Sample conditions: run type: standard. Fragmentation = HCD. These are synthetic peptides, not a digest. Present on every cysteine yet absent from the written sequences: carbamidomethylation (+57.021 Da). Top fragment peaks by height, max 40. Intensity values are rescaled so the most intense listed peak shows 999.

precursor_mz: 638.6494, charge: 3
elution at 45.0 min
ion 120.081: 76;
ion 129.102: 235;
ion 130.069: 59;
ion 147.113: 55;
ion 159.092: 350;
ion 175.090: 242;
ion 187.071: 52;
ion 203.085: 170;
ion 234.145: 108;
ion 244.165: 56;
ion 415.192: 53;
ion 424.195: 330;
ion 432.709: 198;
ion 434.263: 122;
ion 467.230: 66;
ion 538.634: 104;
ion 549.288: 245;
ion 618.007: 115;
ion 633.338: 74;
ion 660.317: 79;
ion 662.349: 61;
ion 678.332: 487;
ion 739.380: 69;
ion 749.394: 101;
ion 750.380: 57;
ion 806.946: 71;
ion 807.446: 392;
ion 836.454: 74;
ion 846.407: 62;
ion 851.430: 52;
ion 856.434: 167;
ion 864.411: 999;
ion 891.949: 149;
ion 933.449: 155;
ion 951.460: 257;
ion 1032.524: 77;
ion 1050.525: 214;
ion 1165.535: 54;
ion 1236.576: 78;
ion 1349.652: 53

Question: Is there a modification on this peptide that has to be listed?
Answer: No modifications to list.

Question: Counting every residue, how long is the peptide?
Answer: 17 residues in total.

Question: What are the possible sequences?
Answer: MASFKLADSVWEDSLSK (0.99)

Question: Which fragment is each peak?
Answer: y(1) +K = 147.113; y(2) +S = 234.145; y(4) +SL = 434.263; y(5) +D = 549.288; y(6) +E = 678.332; y(7) +W = 864.411; y(7)^2+ = 432.709; y(10) +DSV = 1165.535; y(11) +A = 1236.576; y(12) +L = 1349.652; y(13)^2+ +K = 739.380; y(15)^2+ +SF = 856.434; y(16)^2+ +A = 891.949; b(2) +MA = 203.085; b(9) = 951.460; b(10) +V = 1050.525; y(1)-H2O = 129.102; y(6)-H2O = 660.317; y(7)-NH3^2+ = 424.195; b(9)-H2O = 933.449; b(9)-H2O^2+ = 467.230; b(10)-H2O = 1032.524; a(2) = 175.090; int(AD) = 187.071; immonium F = 120.081; immonium W = 159.092

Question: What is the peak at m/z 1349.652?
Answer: m/z 1349.652 is labelled y(12), which refers to the last 12 residues (LADSVWEDSLSK), charge 1+.